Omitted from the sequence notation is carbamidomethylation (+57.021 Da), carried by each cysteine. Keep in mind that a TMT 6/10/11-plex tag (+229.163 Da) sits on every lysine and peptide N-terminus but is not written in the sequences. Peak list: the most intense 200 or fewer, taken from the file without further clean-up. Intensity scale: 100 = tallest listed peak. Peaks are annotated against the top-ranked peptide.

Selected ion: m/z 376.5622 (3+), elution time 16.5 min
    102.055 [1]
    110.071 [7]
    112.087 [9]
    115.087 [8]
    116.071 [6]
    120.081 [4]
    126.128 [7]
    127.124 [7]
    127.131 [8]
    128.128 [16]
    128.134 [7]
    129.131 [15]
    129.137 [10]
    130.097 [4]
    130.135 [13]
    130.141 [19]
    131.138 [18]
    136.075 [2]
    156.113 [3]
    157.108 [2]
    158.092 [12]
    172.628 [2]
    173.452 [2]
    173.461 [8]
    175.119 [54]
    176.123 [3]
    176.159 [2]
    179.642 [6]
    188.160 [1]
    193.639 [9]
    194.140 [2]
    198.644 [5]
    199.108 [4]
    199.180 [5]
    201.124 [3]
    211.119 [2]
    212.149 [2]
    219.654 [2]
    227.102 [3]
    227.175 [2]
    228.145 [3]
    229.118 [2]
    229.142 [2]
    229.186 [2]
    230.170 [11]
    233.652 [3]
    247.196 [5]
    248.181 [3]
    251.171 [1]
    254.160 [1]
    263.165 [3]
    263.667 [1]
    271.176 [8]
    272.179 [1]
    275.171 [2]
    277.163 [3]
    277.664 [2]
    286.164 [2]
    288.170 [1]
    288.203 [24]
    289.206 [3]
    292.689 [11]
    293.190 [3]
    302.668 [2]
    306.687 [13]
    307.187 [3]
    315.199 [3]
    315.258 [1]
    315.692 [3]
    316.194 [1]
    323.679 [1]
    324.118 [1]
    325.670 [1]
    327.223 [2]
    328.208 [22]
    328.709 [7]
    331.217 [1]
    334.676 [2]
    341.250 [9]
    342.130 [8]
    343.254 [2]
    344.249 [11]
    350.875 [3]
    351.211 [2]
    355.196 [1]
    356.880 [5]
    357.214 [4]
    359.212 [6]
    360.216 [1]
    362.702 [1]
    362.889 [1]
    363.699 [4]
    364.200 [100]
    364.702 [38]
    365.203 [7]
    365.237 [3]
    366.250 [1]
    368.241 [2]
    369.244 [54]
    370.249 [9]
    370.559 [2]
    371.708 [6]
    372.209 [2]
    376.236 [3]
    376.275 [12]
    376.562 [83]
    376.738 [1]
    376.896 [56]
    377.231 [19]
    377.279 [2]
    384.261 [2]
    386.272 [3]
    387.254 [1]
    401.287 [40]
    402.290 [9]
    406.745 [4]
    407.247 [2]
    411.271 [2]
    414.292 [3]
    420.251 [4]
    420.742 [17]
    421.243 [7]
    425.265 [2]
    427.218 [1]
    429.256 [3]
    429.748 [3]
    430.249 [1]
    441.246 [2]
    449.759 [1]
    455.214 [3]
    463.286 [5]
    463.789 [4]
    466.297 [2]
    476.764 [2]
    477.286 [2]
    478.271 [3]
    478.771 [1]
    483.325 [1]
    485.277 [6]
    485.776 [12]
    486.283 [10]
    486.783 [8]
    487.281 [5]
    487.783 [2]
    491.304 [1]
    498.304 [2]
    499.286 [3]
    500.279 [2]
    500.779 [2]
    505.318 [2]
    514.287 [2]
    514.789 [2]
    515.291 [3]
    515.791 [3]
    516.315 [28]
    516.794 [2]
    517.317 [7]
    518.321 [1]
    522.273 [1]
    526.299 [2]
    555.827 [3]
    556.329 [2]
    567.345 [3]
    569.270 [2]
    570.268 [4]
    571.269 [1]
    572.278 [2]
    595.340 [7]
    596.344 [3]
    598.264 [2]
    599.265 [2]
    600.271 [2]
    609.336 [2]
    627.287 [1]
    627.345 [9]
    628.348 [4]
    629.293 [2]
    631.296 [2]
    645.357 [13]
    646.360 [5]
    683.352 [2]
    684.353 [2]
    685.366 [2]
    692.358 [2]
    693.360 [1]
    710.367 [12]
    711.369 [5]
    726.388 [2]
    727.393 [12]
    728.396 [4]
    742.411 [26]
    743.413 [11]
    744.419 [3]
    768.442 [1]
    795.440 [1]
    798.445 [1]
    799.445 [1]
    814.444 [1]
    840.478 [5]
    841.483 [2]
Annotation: y1 (175.12), y2 (288.20), y3 (401.29), y4 (516.32), y5 (645.36), y6 (742.41), y6++ (371.71), b1 (386.27), b1++ (193.64), b2 (483.33), b3++ (306.69), b4 (727.39), b4++ (364.20), b5 (840.48), b5++ (420.74), b6++ (477.29), y1-H2O (157.11), y1-NH3 (158.09), y2-NH3 (271.18), y3-NH3 (384.26), y4-H2O (498.30), y4-NH3 (499.29), y5-H2O (627.35), y6-H2O++ (362.70), b2-NH3 (466.30), b2-NH3++ (233.65), b3-NH3 (595.34), b4-NH3 (710.37), b4-H2O++ (355.20), precursor-H2O+++ (370.56), precursor+++ (376.56), int. PE-CO (199.11), int. LI-CO (199.18), int. DL-CO (201.12), int. PE (227.10), int. LI (227.18), int. DL (229.12), int. PED-H2O (324.12), int. PED (342.13), int. PEDL (455.21), imm E (102.06), imm R-NH3 (112.09), tag ion (230.17), tag reporter (126.13), tag reporter (127.12), tag reporter (127.13), tag reporter (128.13), tag reporter (128.13), tag reporter (129.13), tag reporter (129.14), tag reporter (130.14), tag reporter (130.14), tag reporter (131.14), y1 13C (176.12), b1++ 13C (194.14), y2-NH3 13C (272.18), y2 13C (289.21), b3++ 13C (307.19), b4++ 13C (364.70), b4++ 13C2 (365.20), y6++ 13C (372.21), precursor+++ 13C (376.90), precursor+++ 13C2 (377.23), y3 13C (402.29), b5++ 13C (421.24), y4 13C (517.32), y4 13C2 (518.32), b3-NH3 13C (596.34), y5-H2O 13C (628.35), y5 13C (646.36), b4-NH3 13C (711.37), b4 13C (728.40), y6 13C (743.41), y6 13C2 (744.42), b5 13C (841.48)
Leading candidate: RPEDLIR
Certainty: 0.50
Close rivals: RPEDILR (0.50)
Measured neutral mass: 1126.665 Da

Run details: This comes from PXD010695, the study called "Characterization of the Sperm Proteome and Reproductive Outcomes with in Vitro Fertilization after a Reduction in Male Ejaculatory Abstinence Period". The sample derives from Homo sapiens. Conditions of this sample: material: sperm from semen; clinical group: normal. Proteolytic enzyme: trypsin. Instrument and fragmentation method: Orbitrap Fusion, HCD.